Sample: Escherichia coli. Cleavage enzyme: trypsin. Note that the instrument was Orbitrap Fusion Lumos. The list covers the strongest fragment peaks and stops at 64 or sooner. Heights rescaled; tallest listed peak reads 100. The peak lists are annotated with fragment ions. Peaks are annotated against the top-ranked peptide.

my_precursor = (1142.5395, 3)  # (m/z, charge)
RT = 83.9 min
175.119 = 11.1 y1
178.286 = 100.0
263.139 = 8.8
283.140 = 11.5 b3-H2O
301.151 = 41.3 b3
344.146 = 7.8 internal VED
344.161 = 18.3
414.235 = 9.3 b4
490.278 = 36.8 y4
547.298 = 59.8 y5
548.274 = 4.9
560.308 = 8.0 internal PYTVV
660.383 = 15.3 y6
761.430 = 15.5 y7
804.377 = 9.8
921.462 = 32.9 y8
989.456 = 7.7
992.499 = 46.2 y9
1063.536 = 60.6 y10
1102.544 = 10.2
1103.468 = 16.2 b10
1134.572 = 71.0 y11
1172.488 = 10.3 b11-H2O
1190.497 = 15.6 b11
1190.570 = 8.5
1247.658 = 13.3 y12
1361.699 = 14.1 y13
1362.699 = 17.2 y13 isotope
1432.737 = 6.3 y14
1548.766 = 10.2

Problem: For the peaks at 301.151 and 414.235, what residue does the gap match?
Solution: Measured gap 113.084 versus residue mass 113.084: a match to leucine or isoleucine (L/I).

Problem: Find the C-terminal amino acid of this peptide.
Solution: Arginine [R].

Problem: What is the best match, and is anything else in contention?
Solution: NSVIGDDC(cam)EISPYTVVEDANLAAAC(cam)TIGPFAR
Posterior probability: 0.99

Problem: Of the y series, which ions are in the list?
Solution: y1, y4, y5, y6, y7, y8, y9, y10, y11, y12, y13 and y14.

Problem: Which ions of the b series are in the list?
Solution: b3, b4, b10 and b11.

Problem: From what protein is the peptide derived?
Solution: Bifunctional protein GlmU (glmU, P0ACC8), residues 300 to 331.